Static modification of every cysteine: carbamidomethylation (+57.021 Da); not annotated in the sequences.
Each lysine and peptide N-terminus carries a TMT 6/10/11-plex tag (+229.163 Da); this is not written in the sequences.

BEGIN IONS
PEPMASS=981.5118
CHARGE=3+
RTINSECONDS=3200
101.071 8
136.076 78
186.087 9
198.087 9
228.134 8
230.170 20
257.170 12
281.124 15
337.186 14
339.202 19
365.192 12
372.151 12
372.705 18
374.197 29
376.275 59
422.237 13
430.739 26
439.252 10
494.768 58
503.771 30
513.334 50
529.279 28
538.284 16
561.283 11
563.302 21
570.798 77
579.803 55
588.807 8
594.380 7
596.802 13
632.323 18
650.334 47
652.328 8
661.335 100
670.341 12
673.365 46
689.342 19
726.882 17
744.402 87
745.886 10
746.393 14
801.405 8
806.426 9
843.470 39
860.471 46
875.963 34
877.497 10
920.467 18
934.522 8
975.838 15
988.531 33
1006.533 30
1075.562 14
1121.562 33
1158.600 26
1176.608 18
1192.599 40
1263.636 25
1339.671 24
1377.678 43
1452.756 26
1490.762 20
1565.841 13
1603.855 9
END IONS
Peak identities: y1 +K 376.28, y2 +H 513.33, y2^2+ 257.17, y3 +C 673.37, y3^2+ 337.19, y4 +A 744.40, y4^2+ 372.71, y5 +V 843.47, y5^2+ 422.24, y6 +Y 1006.53, y6^2+ 503.77, y7 +D 1121.56, y7^2+ 561.28, y8 +A 1192.60, y8^2+ 596.80, y9 +A 1263.64, y9^2+ 632.32, y10 +N 1377.68, y10^2+ 689.34, y11 +I 1490.76, y11^2+ 745.89, y12 +L 1603.86, b3 +FGE 563.30, b4 +S 650.33, b6 +PI 860.47, b7 +Q 988.53, b8 +S 1075.56, b9 +T 1176.61, b10 +Y 1339.67, b11 +L 1452.76, b12 +I 1565.84, b9-H2O 1158.60, precursor-NH3^3+ 975.84, NA internal 186.09, IN internal 228.13, PIQ internal 339.20, NAAD internal 372.15, immonium Q 101.07, immonium Y 136.08, tag ion 230.17, y11^2+ iso1 746.39
Match: FGESPIQSTYLINAADYVACHK (prob. 99%)
Error: +2.9 ppm; Cleavages seen: 18 of 21; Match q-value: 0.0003; Protein: Pyruvate:ferredoxin oxidoreductase (nifJ, A0ABX6NC80); Protein positions: 468-489
Probable second peptide in the scan: GYDLQNPVEENIFDM[+15.9949]GPADFAK, 3+, precursor 982.16. Ions: y3 594.38, b5 806.43, y6 877.50, b6 920.47, y7 934.52

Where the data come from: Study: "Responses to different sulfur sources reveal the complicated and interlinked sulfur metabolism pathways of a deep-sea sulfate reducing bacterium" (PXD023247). The sample was taken from Oceanidesulfovibrio marinus. Proteolytic enzyme: trypsin. The instrument in this experiment was Q Exactive Plus; ions were fragmented by HCD.